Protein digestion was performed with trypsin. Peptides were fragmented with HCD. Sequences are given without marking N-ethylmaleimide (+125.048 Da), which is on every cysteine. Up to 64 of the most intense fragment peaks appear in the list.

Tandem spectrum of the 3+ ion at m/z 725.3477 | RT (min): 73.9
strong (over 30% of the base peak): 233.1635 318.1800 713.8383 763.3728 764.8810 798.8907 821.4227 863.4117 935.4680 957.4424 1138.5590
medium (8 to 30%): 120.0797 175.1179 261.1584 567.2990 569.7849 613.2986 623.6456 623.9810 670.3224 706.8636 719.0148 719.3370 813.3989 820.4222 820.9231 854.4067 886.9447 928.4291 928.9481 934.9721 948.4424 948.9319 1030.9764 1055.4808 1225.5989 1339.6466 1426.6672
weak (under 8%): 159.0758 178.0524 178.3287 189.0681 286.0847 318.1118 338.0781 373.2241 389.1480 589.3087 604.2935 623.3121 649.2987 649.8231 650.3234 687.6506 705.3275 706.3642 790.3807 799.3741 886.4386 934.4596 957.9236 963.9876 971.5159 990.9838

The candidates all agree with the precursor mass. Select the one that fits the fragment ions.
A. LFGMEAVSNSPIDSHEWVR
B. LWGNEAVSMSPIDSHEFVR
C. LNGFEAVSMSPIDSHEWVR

A
Count of matched b and y ions: 20 for A, 2 for B and 9 for C.

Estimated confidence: secure, 99%
Assignments: 120.0797: F immonium, 175.1179: y1, 189.0681: int GM, 233.1635: a2, 261.1584: b2, 318.1118: int GME, 318.1800: b3, 389.1480: int GMEA, 569.7849: y9²⁺, 589.3087: y4, 604.2935: y10-H2O²⁺, 613.2986: y10²⁺, 649.2987: b6, 670.3224: y11²⁺, 687.6506: y18³⁺, 705.3275: y12-NH3²⁺, 713.8383: y12²⁺, 763.3728: y13²⁺, 790.3807: y14-NH3²⁺, 798.8907: y14²⁺, 813.3989: y6, 854.4067: y15-H2O²⁺, 863.4117: y15²⁺, 928.4291: y7, 948.4424: y17-H2O²⁺, 948.9319: y17-NH3²⁺, 957.4424: y17²⁺, 1030.9764: y18²⁺, 1138.5590: y9, 1225.5989: y10, 1339.6466: y11, 1426.6672: y12